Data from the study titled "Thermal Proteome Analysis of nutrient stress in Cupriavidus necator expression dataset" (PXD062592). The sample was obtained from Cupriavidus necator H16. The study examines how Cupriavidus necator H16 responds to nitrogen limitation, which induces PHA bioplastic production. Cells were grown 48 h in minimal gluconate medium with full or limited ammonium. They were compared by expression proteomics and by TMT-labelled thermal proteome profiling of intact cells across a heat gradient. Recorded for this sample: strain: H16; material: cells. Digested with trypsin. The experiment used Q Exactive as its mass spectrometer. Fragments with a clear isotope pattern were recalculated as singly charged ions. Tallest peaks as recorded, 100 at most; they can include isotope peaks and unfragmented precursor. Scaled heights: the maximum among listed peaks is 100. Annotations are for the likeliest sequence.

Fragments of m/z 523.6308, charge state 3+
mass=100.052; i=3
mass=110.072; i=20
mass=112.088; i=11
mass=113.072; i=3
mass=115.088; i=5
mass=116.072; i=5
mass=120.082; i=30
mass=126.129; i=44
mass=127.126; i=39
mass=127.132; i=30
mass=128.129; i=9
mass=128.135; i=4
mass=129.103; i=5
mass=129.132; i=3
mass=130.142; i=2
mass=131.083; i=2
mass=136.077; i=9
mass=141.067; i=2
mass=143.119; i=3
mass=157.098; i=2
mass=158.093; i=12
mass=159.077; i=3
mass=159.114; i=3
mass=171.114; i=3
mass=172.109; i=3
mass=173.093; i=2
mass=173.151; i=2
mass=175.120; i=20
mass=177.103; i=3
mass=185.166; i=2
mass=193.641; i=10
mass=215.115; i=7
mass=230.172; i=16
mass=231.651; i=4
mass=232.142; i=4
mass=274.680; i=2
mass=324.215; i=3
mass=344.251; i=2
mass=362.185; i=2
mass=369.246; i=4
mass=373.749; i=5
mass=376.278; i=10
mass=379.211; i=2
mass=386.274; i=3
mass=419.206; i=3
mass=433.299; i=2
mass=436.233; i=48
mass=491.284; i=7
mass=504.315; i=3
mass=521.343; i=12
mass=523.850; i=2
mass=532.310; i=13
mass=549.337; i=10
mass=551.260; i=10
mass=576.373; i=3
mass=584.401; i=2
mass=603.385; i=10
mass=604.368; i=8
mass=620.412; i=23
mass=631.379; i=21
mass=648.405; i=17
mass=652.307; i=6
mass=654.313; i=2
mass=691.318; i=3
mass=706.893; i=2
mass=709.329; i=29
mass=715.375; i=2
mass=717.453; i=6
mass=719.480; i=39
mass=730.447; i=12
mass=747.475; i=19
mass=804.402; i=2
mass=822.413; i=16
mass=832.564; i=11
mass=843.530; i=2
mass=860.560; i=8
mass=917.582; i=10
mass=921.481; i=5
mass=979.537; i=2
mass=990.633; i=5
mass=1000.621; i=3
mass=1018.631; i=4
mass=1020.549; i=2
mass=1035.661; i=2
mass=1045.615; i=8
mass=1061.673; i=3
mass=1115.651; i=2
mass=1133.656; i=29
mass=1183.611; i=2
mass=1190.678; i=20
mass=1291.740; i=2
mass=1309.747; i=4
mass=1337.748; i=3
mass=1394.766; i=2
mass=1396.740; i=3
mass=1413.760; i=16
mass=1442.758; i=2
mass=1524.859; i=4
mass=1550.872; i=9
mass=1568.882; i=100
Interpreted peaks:
* 112.088 = imm. R-NH3
* 120.082 = imm. F
* 126.129 = reporter ion
* 127.126 = reporter ion
* 127.132 = reporter ion
* 128.129 = reporter ion
* 128.135 = reporter ion
* 129.132 = reporter ion
* 130.142 = reporter ion
* 131.083 = int(GT-CO)
* 136.077 = imm. Y
* 141.067 = int(GT-H2O)
* 143.119 = int(LG-CO)
* 158.093 = y1-NH3
* 159.077 = int(GT)
* 171.114 = int(LG)
* 175.120 = y1
* 193.641 = b1(2+)
* 215.115 = y2-NH3
* 230.172 = tag ion
* 232.142 = y2
* 362.185 = y3-NH3
* 379.211 = y3
* 386.274 = b1
* 419.206 = y4-NH3
* 436.233 = y4
* 521.343 = a2
* 532.310 = b2-NH3
* 549.337 = b2
* 551.260 = y5
* 620.412 = a3
* 631.379 = b3-NH3
* 648.405 = b3
* 652.307 = y6
* 691.318 = y7-H2O
* 709.329 = y7
* 719.480 = a4
* 730.447 = b4-NH3
* 747.475 = b4
* 804.402 = y8-H2O
* 822.413 = y8
* 832.564 = a5
* 843.530 = b5-NH3
* 860.560 = b5
* 917.582 = b6
* 921.481 = y9
* 990.633 = a7
* 1000.621 = b7-H2O
* 1018.631 = b7
* 1020.549 = y10
* 1115.651 = b8-H2O
* 1133.656 = b8
* 1183.611 = y11
* 1190.678 = b9
* 1309.747 = a10
* 1337.748 = b10
* 1394.766 = b11
* 1568.882 = precursor
Match: (tmt)-RYVVLGTDGFGR (secure)
Molecular formula: C68[13C]4H114N19[15N]O19 | Theoretical neutral mass: 1567.8674 Da | Backbone bonds with an ion: 11 of 11 | Source protein: Pyruvate dehydrogenase E1 component (pdhA, Q59097) | Location: 828-839 | Species: Cupriavidus necator | Neutral mass: 1567.871 Da